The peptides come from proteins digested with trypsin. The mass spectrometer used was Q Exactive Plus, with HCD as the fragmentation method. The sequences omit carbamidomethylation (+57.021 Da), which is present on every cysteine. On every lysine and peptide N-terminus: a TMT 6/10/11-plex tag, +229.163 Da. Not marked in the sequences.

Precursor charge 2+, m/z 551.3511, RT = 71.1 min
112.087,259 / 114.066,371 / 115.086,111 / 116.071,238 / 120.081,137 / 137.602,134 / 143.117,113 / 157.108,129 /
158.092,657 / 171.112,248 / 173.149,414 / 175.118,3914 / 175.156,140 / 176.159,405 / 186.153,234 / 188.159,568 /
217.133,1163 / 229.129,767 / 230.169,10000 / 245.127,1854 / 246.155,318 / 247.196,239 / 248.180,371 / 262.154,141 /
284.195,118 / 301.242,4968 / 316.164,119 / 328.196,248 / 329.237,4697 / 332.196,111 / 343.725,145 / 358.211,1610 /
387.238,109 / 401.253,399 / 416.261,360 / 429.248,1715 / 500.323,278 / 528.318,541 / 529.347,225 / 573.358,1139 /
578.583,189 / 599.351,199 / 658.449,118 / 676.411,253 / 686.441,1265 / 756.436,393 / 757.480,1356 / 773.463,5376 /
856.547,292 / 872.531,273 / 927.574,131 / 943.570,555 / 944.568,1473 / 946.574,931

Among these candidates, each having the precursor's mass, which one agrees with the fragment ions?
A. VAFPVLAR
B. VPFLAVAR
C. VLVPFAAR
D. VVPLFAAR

VPFLAVAR, labeled B. In terms of matched b and y ions, the counts are 7 for A, 12 for B, 7 for C and 7 for D.

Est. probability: 0.99
Peak labels: 112.09 imm. R-17; 120.08 imm. F; 143.12 internal-AV-28; 157.11 y1-18; 158.09 y1-17; 171.11 internal-AV; 175.12 y1; 217.13 internal-PF-28; 229.13 y2-17; 230.17 intact tag; 245.13 internal-PF; 246.16 y2; 284.20 internal-LAV; 301.24 a1; 328.20 y3-17; 329.24 b1; 332.20 internal-FLA; 358.21 internal-PFL; 387.24 y7^2; 416.26 y4; 429.25 internal-PFLA; 528.32 internal-PFLAV; 529.35 y5; 573.36 b3; 599.35 internal-PFLAVA; 658.45 a4; 676.41 y6; 686.44 b4; 756.44 y7-17; 757.48 b5; 773.46 y7; 856.55 b6